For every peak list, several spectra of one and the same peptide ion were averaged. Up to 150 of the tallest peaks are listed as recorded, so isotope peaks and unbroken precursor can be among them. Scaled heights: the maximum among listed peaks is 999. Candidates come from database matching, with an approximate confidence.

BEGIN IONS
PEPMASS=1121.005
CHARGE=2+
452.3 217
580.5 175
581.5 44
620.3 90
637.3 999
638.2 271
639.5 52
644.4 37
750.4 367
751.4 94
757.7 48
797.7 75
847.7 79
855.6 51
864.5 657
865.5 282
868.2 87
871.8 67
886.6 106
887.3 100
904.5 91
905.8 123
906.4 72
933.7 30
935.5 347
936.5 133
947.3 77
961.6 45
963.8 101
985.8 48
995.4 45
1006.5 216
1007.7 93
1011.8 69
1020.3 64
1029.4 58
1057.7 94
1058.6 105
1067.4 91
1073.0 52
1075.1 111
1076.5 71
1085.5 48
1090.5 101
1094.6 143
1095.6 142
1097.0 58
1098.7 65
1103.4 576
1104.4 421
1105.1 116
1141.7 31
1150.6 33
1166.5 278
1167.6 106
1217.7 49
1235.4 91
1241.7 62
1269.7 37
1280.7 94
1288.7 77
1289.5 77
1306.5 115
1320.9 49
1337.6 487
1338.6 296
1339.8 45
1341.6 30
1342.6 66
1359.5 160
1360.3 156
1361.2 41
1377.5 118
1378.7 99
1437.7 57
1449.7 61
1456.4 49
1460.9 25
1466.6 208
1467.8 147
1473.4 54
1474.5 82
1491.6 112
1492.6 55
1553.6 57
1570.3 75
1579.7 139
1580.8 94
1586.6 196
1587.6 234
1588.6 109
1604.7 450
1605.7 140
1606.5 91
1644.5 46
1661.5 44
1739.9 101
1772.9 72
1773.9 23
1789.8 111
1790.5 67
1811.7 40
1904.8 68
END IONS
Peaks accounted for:
m/z 452.3: y3
m/z 620.3: y5-NH3
m/z 637.3: y5
m/z 638.2: y5 13C
m/z 644.4: b6-H2O
m/z 750.4: y6
m/z 751.4: y6 13C
m/z 864.5: y7
m/z 865.5: y7 13C
m/z 904.5: b8
m/z 905.8: y16^2
m/z 935.5: y8
m/z 936.5: y8 13C
m/z 1006.5: y9
m/z 1166.5: y10
m/z 1167.6: y10 13C
m/z 1235.4: b11
m/z 1280.7: y11
m/z 1306.5: b12
m/z 1337.6: y12
m/z 1338.6: y12 13C
m/z 1359.5: b13-H2O
m/z 1360.3: b13-H2O 13C
m/z 1377.5: b13
m/z 1378.7: b13 13C
m/z 1449.7: y13-NH3
m/z 1466.6: y13
m/z 1474.5: b14-NH3
m/z 1491.6: b14
m/z 1492.6: b14 13C
m/z 1579.7: y14
m/z 1580.8: y14 13C
m/z 1586.6: b15-H2O
m/z 1587.6: b15-NH3
m/z 1588.6: b15-NH3 13C
m/z 1604.7: b15
m/z 1605.7: b15 13C
m/z 1739.9: y15
m/z 1772.9: b17-NH3
m/z 1773.9: b17-NH3 13C
m/z 1789.8: b17
Best match: TTLDAC[+57.0215]LEGNC[+57.0215]AANLGQNYR (prob. 99%)
Modified residues: carbamidomethylation on C6 and carbamidomethylation on C11
Bonds covered: 13 of 19
Residues whose order the peaks leave open: T1-D4, G16-Q17, N18-R20

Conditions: Origin (species): Gallus gallus. Fragment ions were generated by CID. MS2 resolution: low (0.5 m/z tolerance).